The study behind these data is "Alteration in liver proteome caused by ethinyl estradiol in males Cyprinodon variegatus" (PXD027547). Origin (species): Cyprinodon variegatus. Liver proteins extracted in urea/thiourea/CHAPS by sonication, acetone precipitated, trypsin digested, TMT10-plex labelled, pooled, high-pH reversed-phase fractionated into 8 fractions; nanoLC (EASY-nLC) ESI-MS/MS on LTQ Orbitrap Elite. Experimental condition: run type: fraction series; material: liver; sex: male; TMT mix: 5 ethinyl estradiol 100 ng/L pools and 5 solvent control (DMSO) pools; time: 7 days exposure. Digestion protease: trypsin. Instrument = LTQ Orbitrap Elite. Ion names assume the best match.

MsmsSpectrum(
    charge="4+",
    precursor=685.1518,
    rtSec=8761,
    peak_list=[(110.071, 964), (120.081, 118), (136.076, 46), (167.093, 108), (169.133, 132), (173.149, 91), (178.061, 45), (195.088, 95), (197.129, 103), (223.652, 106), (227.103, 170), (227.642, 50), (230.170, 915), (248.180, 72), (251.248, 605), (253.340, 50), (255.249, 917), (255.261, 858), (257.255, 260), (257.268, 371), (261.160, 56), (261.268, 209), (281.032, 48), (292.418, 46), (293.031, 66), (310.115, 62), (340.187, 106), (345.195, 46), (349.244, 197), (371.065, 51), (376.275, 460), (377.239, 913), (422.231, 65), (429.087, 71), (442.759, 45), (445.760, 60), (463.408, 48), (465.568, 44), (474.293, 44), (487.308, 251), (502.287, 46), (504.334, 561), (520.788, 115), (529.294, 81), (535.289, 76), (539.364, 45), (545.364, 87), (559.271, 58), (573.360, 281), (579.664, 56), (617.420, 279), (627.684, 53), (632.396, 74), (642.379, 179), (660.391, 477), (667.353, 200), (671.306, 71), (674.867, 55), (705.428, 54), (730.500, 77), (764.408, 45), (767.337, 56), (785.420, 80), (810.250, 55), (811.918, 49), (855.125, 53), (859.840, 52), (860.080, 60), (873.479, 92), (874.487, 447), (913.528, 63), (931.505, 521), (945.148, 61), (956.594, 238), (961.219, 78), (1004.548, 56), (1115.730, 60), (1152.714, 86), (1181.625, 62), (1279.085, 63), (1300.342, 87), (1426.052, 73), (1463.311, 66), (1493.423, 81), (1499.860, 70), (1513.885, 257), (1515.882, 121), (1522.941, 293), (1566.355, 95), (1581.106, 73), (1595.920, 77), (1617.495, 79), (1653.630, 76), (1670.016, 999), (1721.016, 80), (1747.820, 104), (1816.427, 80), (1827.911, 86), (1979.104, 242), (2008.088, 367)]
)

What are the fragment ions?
{"376.275": "y(1)", "504.334": "y(2)", "617.420": "y(3)", "730.500": "y(4)", "956.594": "y(6)", "1152.714": "y(8)", "705.428": "y(10)++", "1522.941": "y(11)", "1670.016": "y(12)", "1979.104": "y(15)", "377.239": "b(1)", "474.293": "b(2)", "573.360": "b(3)", "660.391": "b(4)", "874.487": "b(6)", "931.505": "b(7)", "529.294": "b(12)+++", "2008.088": "b(16)", "1004.548": "b(16)++", "487.308": "y(2)-NH3", "642.379": "b(4)-H2O", "349.244": "a(1)", "545.364": "a(3)", "632.396": "a(4)", "167.093": "int(GH-CO)", "169.133": "int(PV-CO)", "195.088": "int(GH)", "197.129": "int(PV)", "227.103": "int(PE)", "261.160": "int(FL)", "310.115": "int(DGH)", "340.187": "int(PEL)", "110.071": "imm H", "120.081": "imm F", "230.170": "tag ion"}

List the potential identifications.
[+229.1629]-FPVSVDGHFLTRPVPELLQK[+229.1629] (very high, 99%)

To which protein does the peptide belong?
Liver carboxylesterase 2-like (A0A3Q2CHP4), residues 841 to 860; it is shared, with other genes numbering 5.

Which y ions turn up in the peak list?
y1, y2, y3, y4, y6, y8, y10, y11, y12 and y15.

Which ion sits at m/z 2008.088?
m/z 2008.088 represents b(16), namely the first 16 residues (FPVSVDGHFLTRPVPE), charge 1+.

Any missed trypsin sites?
None were missed.